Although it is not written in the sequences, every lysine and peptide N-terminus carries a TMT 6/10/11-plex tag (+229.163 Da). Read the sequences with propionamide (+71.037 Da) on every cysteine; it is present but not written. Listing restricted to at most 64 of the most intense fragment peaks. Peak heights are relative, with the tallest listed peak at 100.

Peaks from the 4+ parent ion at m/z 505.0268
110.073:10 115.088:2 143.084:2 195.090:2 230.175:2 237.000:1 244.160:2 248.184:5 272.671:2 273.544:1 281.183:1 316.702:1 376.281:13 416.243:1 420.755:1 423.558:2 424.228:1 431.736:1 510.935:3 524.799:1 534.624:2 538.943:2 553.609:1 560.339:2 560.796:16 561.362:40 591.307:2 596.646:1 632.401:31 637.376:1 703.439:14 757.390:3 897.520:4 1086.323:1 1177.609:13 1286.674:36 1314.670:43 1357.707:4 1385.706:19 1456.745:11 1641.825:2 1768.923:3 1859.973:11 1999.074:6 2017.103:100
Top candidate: RAAGQYSTSYAQQK
Certainty: fairly high
Chemical formula: C82[13C]8H143N23[15N]2O27
Precursor error: -0.7 ppm
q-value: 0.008
Order taken from the database: R1-Y10
Annotation: 2017.103 -> parent | 1314.670 -> b10 | 1286.674 -> y9-H2O | 632.401 -> y3 | 1385.706 -> b11 | 703.439 -> y4 | 376.281 -> y1 | 1357.707 -> a11 | 757.390 -> b12++ | 1641.825 -> b13 | 244.160 -> y2-NH3++ | 316.702 -> y3++

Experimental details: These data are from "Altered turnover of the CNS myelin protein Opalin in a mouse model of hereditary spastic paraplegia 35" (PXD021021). The sample analysed here came from Mus musculus. The study asks how loss of fatty acid 2-hydroxylase (FA2H), the cause of spastic paraplegia 35, changes the protein make-up of central nervous system myelin. Brain myelin from wild-type and FA2H knockout mice aged 6, 13 and 17 months was compared by TMT-labelled quantitative proteomics. Recorded for this sample: material: brain myelin; mixed conditions: wild type and FA2H knockout at 6, 13 and 17 months. Enzyme: trypsin. Data were collected on LTQ Orbitrap Velos. Processing: isotope clusters collapsed and converted to charge 1; other peaks left as measured.